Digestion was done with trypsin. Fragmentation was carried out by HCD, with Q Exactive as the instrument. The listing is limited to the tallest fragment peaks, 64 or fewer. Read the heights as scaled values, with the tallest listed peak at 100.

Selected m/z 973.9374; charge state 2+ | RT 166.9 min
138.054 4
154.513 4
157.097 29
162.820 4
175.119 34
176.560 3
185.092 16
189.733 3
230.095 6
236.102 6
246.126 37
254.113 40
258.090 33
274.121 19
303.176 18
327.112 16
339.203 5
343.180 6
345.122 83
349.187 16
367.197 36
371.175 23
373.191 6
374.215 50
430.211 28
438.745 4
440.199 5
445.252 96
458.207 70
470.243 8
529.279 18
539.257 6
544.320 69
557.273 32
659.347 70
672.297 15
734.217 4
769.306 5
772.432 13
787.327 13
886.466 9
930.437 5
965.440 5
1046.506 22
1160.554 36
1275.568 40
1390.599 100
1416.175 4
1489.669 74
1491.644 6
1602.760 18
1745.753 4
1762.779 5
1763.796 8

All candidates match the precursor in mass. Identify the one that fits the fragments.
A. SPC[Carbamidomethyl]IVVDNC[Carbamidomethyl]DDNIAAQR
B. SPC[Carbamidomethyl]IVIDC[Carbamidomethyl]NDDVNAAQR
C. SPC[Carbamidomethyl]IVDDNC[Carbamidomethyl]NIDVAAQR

(C)
Counting the matched b and y ions gives 13 for A, 13 for B and 21 for C.

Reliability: secure
Annotation: 157.097 [a2], 175.119 [y1], 185.092 [b2], 230.095 [internal PC[Carbamidomethyl]-CO], 246.126 [internal C[Carbamidomethyl]I-CO], 258.090 [internal PC[Carbamidomethyl]], 274.121 [internal C[Carbamidomethyl]I], 303.176 [y2], 327.112 [b3-H2O], 345.122 [b3], 371.175 [internal PC[Carbamidomethyl]I], 373.191 [internal C[Carbamidomethyl]IV], 374.215 [y3], 430.211 [a4], 440.199 [b4-H2O], 445.252 [y4], 458.207 [b4], 470.243 [internal PC[Carbamidomethyl]IV], 529.279 [a5], 544.320 [y5], 557.273 [b5], 659.347 [y6], 672.297 [b6], 772.432 [y7], 787.327 [b7], 886.466 [y8], 1046.506 [y9], 1160.554 [y10], 1275.568 [y11], 1390.599 [y12], 1489.669 [y13], 1602.760 [y14], 1745.753 [y15-NH3], 1762.779 [y15], 1763.796 [y15 isotope]